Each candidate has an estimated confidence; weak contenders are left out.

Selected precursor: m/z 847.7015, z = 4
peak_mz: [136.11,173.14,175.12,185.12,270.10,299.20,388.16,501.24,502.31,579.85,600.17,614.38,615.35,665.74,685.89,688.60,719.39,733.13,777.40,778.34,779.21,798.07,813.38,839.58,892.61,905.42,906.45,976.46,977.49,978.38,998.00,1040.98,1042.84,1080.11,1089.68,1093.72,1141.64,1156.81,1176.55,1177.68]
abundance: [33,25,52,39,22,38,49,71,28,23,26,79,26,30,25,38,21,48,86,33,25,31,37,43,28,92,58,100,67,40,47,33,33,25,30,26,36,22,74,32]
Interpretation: IANPVEGSNDRQVTITGSTASISLAQYLINVR
ID confidence: strong, 90%
Modified residues: none
Elemental formula: C145H243N43O50
Precursor mass error: -0.7 ppm
Order not shown by the fragments: I1-A2, P4-I22, N30-V31
What each peak is:
136.11: imm. Y
175.12: y(1)
185.12: b(2)
299.20: b(3)
388.16: y(3)
501.24: y(4)
502.31: y(4) iso1
614.38: y(5)
615.35: y(5) iso1
777.40: y(6)
778.34: y(6) iso1
798.07: b(15)^2+ or y(22)^3+
905.42: y(7)
906.45: y(7) iso1
976.46: y(8)
977.49: y(8) iso1
1040.98: b(21)-H2O^2+
1089.68: y(9)
1176.55: y(10)
1177.68: y(10) iso1

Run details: Origin (species): Xenopus laevis. Sample conditions: material: egg extract; extract: biotinylated H3.3 N-terminal tail peptide pull-down, streptavidin beads. Peptides were produced with trypsin as the protease. Precursors were fragmented using HCD; instrument: Orbitrap Fusion. Expect fragment mass errors of up to 0.5 m/z.